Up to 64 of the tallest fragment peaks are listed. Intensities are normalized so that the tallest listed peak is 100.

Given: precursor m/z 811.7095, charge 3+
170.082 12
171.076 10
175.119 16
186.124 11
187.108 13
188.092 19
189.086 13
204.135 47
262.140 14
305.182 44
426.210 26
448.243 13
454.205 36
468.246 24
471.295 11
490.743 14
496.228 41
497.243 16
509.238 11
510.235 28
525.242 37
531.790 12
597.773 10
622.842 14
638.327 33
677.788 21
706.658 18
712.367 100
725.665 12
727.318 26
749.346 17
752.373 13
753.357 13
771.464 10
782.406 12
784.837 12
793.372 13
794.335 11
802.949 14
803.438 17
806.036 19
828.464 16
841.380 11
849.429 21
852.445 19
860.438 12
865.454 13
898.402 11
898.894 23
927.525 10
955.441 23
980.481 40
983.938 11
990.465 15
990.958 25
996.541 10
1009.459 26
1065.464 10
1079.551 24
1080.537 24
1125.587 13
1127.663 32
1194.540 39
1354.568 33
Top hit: STAGHALNLDVC[Carbamidomethyl]GQC[Carbamidomethyl]HPFYTGK
Conf.: 99%
Modified residues: carbamidomethylation on C12 and carbamidomethylation on C15
Monoisotopic mass: 2432.1001 Da
Explained intensity: 65%
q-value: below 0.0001
Protein: Large ribosomal subunit protein bL31 (rpmE, Q7MYC6)
Protein positions: 26-47
Organism: Photorhabdus laumondii
Order not fixed by the main ion series: S1-T2, A3-H5, G13-Q14, P17-F18, G21-K22
Peak labels:
- b2-H2O, 171.076
- y2-H2O, 186.124
- y2-NH3, 187.108
- b2, 189.086
- y2, 204.135
- y3, 305.182
- a5, 426.210
- b5, 454.205
- y4, 468.246
- b10++, 490.743
- y8-H2O++, 496.228
- a6, 497.243
- internal-PFYT, 509.238
- b6, 525.242
- y10++, 597.773
- b7, 638.327
- y11++, 677.788
- y6, 712.367
- y12++, 727.318
- b8, 752.373
- y13++, 784.837
- precursor-NH3+++, 806.036
- y14++, 841.380
- y7, 849.429
- b9, 865.454
- y15++, 898.402
- b10, 980.481
- y17++, 990.465
- y17++ isotope, 990.958
- y8, 1009.459
- b11, 1079.551
- b11 isotope, 1080.537
- y10, 1194.540
- y11, 1354.568

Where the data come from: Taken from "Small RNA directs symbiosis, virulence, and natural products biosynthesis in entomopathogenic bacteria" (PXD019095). Species sampled: Photorhabdus laumondii. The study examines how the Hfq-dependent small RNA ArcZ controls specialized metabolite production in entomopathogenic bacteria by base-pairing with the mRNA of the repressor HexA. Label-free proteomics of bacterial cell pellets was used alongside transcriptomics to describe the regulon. Digestion enzyme: trypsin. MS/MS acquired on Q Exactive.